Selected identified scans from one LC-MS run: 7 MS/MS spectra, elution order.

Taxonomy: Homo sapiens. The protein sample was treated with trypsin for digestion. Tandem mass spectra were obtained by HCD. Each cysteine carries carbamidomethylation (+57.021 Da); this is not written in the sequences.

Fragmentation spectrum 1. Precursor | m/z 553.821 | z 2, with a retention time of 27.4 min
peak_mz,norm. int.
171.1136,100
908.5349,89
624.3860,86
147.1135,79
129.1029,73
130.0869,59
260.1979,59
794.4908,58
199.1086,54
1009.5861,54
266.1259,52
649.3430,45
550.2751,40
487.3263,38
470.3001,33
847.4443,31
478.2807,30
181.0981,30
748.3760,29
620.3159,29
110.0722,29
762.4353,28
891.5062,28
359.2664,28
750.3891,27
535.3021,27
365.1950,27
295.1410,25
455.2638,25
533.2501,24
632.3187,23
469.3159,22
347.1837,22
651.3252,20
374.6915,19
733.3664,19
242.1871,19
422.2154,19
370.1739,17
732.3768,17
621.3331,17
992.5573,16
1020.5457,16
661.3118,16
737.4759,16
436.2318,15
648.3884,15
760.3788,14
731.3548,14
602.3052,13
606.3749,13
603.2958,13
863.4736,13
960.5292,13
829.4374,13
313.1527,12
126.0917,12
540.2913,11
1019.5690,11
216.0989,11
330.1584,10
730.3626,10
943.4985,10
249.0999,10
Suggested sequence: PTNGLHQVLK, 99%
Mods: none
Neutral mass: 1105.627 Da
Annotated peaks: 171.11: a2, 908.53: y8, 624.39: y5, 147.11: y1, 129.10: y1-18, 130.09: y1-17, 260.20: y2, 794.49: y7, 199.11: b2, 1009.59: y9, 266.13: HQ internal, 487.33: y4, 470.30: y4-17, 847.44: b8, 478.28: LHQV internal, 181.10: b2-18, 748.38: b7, 620.32: b6, 110.07: imm H, 891.51: y8-17, 359.27: y3, 365.20: HQV internal, 295.14: b3-18, 469.32: y4-18, 374.69: b7(2+), 242.19: y2-18, 422.22: NGLH internal, 370.17: b4, 992.56: y9-17, 737.48: y6, 436.23: GLHQ internal, 731.35: b7-17, 602.31: b6-18, 603.30: b6-17, 960.53: b9, 829.44: b8-18, 313.15: b3, 216.10: TN internal, 730.36: b7-18, 943.50: b9-17

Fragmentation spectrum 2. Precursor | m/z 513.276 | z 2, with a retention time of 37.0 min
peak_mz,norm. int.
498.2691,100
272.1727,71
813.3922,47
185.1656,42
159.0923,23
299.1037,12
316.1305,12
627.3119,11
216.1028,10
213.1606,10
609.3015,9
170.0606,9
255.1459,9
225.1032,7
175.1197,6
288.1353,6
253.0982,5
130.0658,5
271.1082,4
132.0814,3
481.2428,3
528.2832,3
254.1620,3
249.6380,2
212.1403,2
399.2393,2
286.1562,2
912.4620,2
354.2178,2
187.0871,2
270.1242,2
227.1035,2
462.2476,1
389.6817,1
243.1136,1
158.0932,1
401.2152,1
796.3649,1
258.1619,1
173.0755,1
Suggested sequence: LVWEPEPR, 99%
Mods: none
Neutral mass: 1024.537 Da
Annotated peaks: 498.27: y4, 272.17: y2, 813.39: y6, 185.17: a2, 159.09: imm W, 316.13: WE internal, 627.31: y5, 213.16: b2, 609.30: y5-18, 255.15: y2-17, 175.12: y1, 288.14: WE-28 internal, 481.24: y4-17, 528.28: b4, 254.16: y2-18, 249.64: y4(2+), 399.24: b3, 286.16: VW internal, 912.46: y7, 227.10: EP internal, 158.09: y1-17, 401.22: y3, 796.36: y6-17, 258.16: VW-28 internal

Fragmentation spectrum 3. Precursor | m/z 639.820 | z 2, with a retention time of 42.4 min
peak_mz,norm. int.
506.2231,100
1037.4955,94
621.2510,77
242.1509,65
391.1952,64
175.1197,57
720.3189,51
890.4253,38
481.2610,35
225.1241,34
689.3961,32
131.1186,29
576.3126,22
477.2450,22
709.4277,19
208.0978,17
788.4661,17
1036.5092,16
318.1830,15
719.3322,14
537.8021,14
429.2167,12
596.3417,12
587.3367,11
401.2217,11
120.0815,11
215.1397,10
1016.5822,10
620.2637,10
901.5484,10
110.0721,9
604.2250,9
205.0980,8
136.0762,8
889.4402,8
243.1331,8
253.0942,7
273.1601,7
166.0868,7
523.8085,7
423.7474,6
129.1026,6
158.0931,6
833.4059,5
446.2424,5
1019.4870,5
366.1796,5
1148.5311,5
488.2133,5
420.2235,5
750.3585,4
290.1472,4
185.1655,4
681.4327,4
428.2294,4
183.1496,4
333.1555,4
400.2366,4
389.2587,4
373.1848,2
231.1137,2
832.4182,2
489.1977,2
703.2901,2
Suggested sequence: IQFGLVN[Deamidated]DTDR, 99%
Mods: deamidation on N7
Neutral mass: 1277.625 Da
Annotated peaks: 506.22: y4, 1037.50: y9, 621.25: y5, 242.15: b2, 391.20: y3, 175.12: y1, 720.32: y6, 890.43: y8, 225.12: b2-17, 318.18: FGL internal, 429.22: b4-17, 120.08: imm F, 604.23: y5-17, 205.10: FG internal, 158.09: y1-17, 833.41: y7, 446.24: b4, 1019.49: y9-18, 1148.53: y10-17, 488.21: y4-18, 290.15: y2, 428.23: b4-18, 333.16: QFG internal, 373.18: y3-18, 489.20: y4-17, 703.29: y6-17

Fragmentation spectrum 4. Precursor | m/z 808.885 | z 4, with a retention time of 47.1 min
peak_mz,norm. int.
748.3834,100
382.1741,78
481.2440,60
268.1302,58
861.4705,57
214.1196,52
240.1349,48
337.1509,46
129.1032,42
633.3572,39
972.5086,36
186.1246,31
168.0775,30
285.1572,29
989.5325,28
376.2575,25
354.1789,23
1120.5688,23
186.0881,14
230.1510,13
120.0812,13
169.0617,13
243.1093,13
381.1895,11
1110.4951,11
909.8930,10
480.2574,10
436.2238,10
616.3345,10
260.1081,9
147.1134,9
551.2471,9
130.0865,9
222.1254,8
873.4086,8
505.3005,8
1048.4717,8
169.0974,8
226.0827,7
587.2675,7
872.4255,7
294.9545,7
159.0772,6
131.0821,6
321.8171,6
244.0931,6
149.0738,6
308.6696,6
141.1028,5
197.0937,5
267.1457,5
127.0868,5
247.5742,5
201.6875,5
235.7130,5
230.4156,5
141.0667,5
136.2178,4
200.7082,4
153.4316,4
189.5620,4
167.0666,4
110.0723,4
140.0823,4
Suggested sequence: QGVNVSANQDDELDHETFLMQIDQETKK, 90%
Mods: none
Neutral mass: 3231.511 Da
Annotated peaks: 748.38: y6, 382.17: b4-17, 481.24: b5-17, 268.13: b3-17, 861.47: y7, 214.12: VN internal, 129.10: y1-18, 633.36: y5, 972.51: y8-17, 186.12: VN-28 internal, 168.08: b2-18, 285.16: b3, 989.53: y8, 376.26: y3, 1120.57: y9, 186.09: b2, 230.15: TK internal, 120.08: imm F, 169.06: b2-17, 243.11: NQ internal, 381.19: b4-18, 1110.50: b11-18, 480.26: b5-18, 616.33: y5-17, 260.11: MQ internal, 147.11: y1, 130.09: y1-17, 505.30: y4, 1048.47: b19-17(2+), 159.08: SA internal, 131.08: SA-28 internal, 244.09: QD internal, 308.67: y5-17(2+), 267.15: b3-18, 141.07: SA-18 internal, 110.07: imm H

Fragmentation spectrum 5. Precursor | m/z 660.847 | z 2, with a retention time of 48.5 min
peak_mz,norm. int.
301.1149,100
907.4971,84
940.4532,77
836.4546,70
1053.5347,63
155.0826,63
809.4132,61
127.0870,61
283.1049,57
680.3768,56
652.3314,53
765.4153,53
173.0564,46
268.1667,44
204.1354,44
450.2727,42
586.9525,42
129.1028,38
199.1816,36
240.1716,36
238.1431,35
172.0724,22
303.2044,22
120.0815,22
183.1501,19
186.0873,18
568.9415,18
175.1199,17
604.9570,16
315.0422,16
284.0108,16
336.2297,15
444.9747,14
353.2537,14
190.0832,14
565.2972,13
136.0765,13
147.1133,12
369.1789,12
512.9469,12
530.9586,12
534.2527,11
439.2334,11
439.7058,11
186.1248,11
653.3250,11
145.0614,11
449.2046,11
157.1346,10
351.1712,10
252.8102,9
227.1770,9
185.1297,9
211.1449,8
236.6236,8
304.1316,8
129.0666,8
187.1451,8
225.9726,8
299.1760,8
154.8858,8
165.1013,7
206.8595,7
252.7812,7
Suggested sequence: N[Deamidated]GQLAAISDFVGK, 85%; NGQ[Deamidated]LAAISDFVGK, 10%
The fragments leave the site open.
Mods: deamidation on N1
Neutral mass: 1319.679 Da
Annotated peaks for the first candidate: 301.11: b3, 907.50: y9, 836.45: y8, 283.10: b3-18, 652.33: y6, 765.42: y7, 173.06: b2, 204.14: y2, 450.27: y4, 129.10: y1-18, 303.20: y3, 120.08: imm F, 565.30: y5, 147.11: y1, 186.12: y2-18, 145.06: a2, 449.20: SDFV internal

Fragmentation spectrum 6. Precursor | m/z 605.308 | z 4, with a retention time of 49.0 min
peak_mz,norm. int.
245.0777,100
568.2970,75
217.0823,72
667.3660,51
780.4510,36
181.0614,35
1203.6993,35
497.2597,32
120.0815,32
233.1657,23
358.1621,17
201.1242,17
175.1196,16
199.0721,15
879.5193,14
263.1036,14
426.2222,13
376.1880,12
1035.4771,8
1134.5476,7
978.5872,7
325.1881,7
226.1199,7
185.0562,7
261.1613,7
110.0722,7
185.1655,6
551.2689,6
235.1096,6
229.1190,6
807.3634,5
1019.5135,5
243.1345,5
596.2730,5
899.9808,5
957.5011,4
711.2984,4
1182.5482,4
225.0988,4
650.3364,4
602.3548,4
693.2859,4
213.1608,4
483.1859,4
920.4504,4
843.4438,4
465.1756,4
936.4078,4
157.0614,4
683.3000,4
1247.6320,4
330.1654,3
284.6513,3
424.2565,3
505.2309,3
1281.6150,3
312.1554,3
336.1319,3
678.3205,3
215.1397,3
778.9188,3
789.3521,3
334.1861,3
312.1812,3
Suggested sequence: DELFDLEESHPQVVLVAANHR, 99%
Mods: none
Neutral mass: 2417.203 Da
Annotated peaks: 245.08: b2, 568.30: y5, 217.08: a2, 667.37: y6, 780.45: y7, 1203.70: y11, 497.26: y4, 120.08: imm F, 233.17: LF-28 internal, 358.16: b3, 201.12: DL-28 internal, 175.12: y1, 879.52: y8, 263.10: FD internal, 426.22: y3, 376.19: LFD internal, 978.59: y9, 325.19: PQV internal, 226.12: PQ internal, 261.16: LF internal, 110.07: imm H, 185.17: VL-28 internal, 551.27: y5-17, 235.11: FD-28 internal, 229.12: DL internal, 243.13: EL internal, 899.98: y16(2+), 957.50: y17(2+), 225.10: SH internal, 650.34: y6-17, 602.35: y11(2+), 213.16: VL internal, 483.19: EESH internal, 843.44: y15(2+), 330.17: a3, 284.65: y5(2+), 424.26: PQVV internal, 505.23: b4, 215.14: EL-28 internal, 778.92: y14(2+), 334.19: y6(2+), 312.18: y2

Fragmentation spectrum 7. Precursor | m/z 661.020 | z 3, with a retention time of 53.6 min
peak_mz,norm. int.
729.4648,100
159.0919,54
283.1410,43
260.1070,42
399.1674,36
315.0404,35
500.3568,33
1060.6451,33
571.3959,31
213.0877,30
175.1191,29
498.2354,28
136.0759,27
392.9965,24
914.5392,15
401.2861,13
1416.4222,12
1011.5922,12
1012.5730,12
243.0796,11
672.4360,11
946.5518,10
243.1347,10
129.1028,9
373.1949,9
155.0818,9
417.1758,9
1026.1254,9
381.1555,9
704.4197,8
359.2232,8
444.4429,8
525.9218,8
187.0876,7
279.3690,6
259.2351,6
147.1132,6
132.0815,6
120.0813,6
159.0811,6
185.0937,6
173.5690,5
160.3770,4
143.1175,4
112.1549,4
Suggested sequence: Q[Deamidated]TWVLEPDPGQGTAVLLR, 99%
Mods: deamidation on Q1
Neutral mass: 1980.038 Da
Annotated peaks: 729.46: y7, 159.09: imm W, 283.14: PGQ internal, 399.17: b3-18, 500.36: y4, 571.40: y5, 213.09: b2-18, 175.12: y1, 498.24: b4-18, 914.54: y9, 401.29: y3, 1011.59: y10, 672.44: y6, 243.13: LE internal, 155.08: PG internal, 417.18: b3